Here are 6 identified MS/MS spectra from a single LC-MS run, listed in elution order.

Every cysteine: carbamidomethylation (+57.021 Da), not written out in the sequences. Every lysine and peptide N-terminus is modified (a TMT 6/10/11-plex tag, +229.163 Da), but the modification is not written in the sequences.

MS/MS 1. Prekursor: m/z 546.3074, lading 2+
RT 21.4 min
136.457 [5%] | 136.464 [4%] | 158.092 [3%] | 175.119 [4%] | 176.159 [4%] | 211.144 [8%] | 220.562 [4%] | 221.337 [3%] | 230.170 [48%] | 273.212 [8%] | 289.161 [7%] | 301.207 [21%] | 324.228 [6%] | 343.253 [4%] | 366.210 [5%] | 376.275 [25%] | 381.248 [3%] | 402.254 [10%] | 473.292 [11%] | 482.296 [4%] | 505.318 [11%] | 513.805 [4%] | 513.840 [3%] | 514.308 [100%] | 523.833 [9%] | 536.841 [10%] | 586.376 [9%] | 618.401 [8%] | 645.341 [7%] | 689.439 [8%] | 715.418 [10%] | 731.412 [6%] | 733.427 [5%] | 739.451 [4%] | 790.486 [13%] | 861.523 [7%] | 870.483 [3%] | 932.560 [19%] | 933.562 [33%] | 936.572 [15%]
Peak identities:
| m/z | ion |
|---|---|
| 175.119 | y1 +R |
| 289.161 | y3 +GG |
| 343.253 | b1 +I |
| 158.092 | y1-NH3 |
| 739.451 | b5-CH4SO |
| 514.308 | p-CH4SO 2+ |
| 230.170 | intact tag |
Candidate: IAIM(+15.99)EGGR
Estimated confidence: 90%
Alternative assignments: -
Calculated mass: 1090.6008 Da | Cleavages seen: 3 of 7

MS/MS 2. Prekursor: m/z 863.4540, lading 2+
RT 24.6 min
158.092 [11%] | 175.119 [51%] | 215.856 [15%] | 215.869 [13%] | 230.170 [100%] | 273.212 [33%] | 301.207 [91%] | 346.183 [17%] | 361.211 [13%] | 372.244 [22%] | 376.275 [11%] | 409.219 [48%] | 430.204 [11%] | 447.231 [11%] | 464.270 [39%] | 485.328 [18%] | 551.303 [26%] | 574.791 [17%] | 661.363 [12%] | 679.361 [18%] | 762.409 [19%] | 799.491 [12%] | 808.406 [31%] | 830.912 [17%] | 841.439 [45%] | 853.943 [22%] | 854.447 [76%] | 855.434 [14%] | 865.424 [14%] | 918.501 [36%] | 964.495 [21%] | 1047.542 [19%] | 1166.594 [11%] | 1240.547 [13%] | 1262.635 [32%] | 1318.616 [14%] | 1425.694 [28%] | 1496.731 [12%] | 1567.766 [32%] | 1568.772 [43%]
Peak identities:
| m/z | ion |
|---|---|
| 175.119 | y1 +R |
| 346.183 | y4 +GGG |
| 447.231 | y5 +T |
| 661.363 | y7 +TL |
| 762.409 | y8 +T |
| 918.501 | y10 +GV |
| 1047.542 | y11 +E |
| 1262.635 | y13 +SQ |
| 1425.694 | y14 +Y |
| 301.207 | b1 +A |
| 464.270 | b2 +Y |
| 551.303 | b3 +S |
| 679.361 | b4 +Q |
| 808.406 | b5 +E |
| 865.424 | b6 +G |
| 964.495 | b7 +V |
| 1166.594 | b9 +TT |
| 158.092 | y1-NH3 |
| 430.204 | y5-NH3 |
| 273.212 | a1 |
| 854.447 | p-H2O 2+ |
| 230.170 | intact tag |
Candidate: AYSQEGVTTLTGGGR
Estimated confidence: 99%
Alternative assignments: -
Calculated mass: 1724.8896 Da | Cleavages seen: 12 of 14

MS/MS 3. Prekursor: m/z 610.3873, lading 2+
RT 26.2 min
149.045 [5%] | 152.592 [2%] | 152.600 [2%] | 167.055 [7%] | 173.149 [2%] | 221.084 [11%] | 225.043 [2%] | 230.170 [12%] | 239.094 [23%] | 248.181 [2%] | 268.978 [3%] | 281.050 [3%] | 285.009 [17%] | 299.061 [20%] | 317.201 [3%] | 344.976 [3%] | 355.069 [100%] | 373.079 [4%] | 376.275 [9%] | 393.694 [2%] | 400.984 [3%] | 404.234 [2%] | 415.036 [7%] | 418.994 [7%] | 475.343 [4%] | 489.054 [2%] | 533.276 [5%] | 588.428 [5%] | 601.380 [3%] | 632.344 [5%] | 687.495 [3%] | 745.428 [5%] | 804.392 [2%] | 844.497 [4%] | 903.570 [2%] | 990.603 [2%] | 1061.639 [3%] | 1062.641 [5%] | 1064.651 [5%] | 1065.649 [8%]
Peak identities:
| m/z | ion |
|---|---|
| 376.275 | y1 +K |
| 475.343 | y2 +V |
| 588.428 | y3 +L |
| 687.495 | y4 +V |
| 903.570 | y6 +SE |
| 317.201 | b1 +S |
| 404.234 | b2 +S |
| 533.276 | b3 +E |
| 632.344 | b4 +V |
| 745.428 | b5 +L |
| 844.497 | b6 +V |
| 601.380 | p-H2O 2+ |
| 230.170 | intact tag |
Candidate: SSEVLVK
Estimated confidence: 99%
Alternative assignments: -
Calculated mass: 1218.7589 Da | Cleavages seen: 6 of 6

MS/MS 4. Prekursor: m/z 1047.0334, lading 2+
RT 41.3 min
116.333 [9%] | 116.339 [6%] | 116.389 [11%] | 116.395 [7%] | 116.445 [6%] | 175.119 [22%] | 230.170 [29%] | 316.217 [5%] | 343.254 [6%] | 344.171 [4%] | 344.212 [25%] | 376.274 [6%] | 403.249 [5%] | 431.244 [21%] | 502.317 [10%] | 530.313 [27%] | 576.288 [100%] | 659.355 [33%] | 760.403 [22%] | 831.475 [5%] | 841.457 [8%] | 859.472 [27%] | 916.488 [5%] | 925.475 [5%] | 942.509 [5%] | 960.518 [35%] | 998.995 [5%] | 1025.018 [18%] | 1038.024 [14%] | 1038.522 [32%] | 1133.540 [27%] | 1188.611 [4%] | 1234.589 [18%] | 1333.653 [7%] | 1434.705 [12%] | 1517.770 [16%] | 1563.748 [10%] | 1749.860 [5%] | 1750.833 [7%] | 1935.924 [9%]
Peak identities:
| m/z | ion |
|---|---|
| 175.119 | y1 +R |
| 576.288 | y5 |
| 1133.540 | y10 |
| 1234.589 | y11 +T |
| 1333.653 | y12 +V |
| 1434.705 | y13 +T |
| 1563.748 | y14 +E |
| 1749.860 | y16 +SV |
| 344.212 | b1 +N |
| 431.244 | b2 +S |
| 530.313 | b3 +V |
| 659.355 | b4 +E |
| 760.403 | b5 +T |
| 859.472 | b6 +V |
| 960.518 | b7 +T |
| 1188.611 | b9 +PM |
| 1517.770 | b12 +LTD |
| 344.171 | y2-NH3 |
| 841.457 | b6-H2O |
| 942.509 | b7-H2O |
| 316.217 | a1 |
| 403.249 | a2 |
| 502.317 | a3 |
| 831.475 | a6 |
| 1038.024 | p-H2O 2+ |
| 1038.522 | p-NH3 2+ |
| 230.170 | intact tag |
Candidate: NSVETVTPMLTDGGTWR
Estimated confidence: 99%
Alternative assignments: -
Calculated mass: 2092.0462 Da | Cleavages seen: 10 of 16

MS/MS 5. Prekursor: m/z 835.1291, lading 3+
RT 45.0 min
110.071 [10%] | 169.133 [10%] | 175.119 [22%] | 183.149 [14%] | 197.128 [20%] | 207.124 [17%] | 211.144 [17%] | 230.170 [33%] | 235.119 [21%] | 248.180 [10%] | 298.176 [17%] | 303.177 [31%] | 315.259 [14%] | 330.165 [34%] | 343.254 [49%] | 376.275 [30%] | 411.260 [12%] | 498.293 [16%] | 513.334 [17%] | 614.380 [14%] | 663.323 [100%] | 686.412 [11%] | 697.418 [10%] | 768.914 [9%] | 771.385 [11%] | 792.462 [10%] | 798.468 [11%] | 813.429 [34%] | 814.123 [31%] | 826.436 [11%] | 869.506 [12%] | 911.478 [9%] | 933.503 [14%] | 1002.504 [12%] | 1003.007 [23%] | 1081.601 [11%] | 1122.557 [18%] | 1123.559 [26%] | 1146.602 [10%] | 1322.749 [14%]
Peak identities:
| m/z | ion |
|---|---|
| 376.275 | y1 +K |
| 513.334 | y2 +H |
| 614.380 | y3 +T |
| 933.503 | y6 +ATM(+15.99) |
| 343.254 | b1 +I |
| 686.412 | b4 +PM(+15.99)V |
| 697.418 | y4-CH4SO |
| 798.468 | y5-CH4SO |
| 869.506 | y6-CH4SO |
| 1322.749 | b11-CH4SO |
| 315.259 | a1 |
| 110.071 | immonium H |
| 230.170 | intact tag |
Candidate: IPM(+15.99)VSQGSIDLAIATM(+15.99)THK
Estimated confidence: 90%
Alternative assignments: -
Calculated mass: 2502.3592 Da | Cleavages seen: 6 of 18

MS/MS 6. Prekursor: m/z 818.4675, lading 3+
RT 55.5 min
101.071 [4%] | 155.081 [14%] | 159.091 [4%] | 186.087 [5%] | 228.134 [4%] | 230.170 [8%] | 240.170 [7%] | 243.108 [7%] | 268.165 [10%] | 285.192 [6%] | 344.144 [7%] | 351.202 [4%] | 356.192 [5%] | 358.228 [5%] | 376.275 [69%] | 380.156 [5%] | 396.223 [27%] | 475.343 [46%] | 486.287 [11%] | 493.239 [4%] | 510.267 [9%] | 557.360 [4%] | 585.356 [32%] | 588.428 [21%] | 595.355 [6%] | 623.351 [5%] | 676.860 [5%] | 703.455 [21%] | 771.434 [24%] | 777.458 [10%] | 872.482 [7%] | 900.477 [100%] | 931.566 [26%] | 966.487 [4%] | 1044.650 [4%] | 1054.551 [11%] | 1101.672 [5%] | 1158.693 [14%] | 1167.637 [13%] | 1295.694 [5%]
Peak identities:
| m/z | ion |
|---|---|
| 376.275 | y1 +K |
| 475.343 | y2 +V |
| 588.428 | y3 +L |
| 703.455 | y4 +D |
| 931.566 | y6 +ID |
| 1044.650 | y7 +L |
| 1101.672 | y8 +G |
| 1158.693 | y9 +G |
| 777.458 | y13 2+ |
| 358.228 | b1 +Q |
| 486.287 | b2 +Q |
| 585.356 | b3 +V |
| 771.434 | b4 +W |
| 900.477 | b5 +E |
| 1054.551 | b7 +PG |
| 1167.637 | b8 +L |
| 1295.694 | b9 +Q |
| 557.360 | a3 |
| 872.482 | a5 |
| 155.081 | int(PG) |
| 186.087 | int(QG) |
| 228.134 | int(QV) |
| 243.108 | int(QGG) |
| 268.165 | int(PGL) |
| 344.144 | int(IDD) |
| 356.192 | int(GLQG) |
| 396.223 | int(PGLQ) |
| 510.267 | int(PGLQGG) |
| 101.071 | immonium Q |
| 159.091 | immonium W |
| 230.170 | intact tag |
Candidate: QQVWEPGLQGGLIDDLVK
Estimated confidence: 99%
Alternative assignments: -
Calculated mass: 2452.3732 Da | Cleavages seen: 15 of 17

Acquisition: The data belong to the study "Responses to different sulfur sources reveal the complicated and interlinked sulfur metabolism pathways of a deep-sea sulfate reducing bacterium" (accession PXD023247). This one is from Oceanidesulfovibrio marinus. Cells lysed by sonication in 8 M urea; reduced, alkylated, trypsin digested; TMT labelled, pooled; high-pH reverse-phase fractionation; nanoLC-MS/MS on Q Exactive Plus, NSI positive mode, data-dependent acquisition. Sample conditions: run type: fraction series; strain: CS1; material: cells. Enzymatic digestion was performed using trypsin. The peptide ions were fragmented by HCD; the mass spectrometer was Q Exactive Plus.